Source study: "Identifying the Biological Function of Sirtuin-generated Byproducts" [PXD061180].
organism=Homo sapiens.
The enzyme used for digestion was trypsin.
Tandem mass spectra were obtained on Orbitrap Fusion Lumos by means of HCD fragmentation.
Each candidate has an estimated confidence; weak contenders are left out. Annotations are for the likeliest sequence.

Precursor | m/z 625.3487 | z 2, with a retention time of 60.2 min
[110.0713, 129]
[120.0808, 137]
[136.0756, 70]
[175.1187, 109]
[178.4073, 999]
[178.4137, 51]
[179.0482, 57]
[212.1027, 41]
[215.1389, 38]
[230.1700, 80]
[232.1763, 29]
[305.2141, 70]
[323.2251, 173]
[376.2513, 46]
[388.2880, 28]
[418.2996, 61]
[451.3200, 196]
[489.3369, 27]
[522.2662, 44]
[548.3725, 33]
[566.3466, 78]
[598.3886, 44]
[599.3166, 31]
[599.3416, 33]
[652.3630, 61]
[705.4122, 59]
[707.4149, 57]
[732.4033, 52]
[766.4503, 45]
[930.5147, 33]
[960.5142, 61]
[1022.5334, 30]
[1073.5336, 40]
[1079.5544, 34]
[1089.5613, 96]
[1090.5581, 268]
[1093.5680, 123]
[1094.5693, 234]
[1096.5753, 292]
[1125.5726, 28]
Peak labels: nothing assigned
Match: no reliable match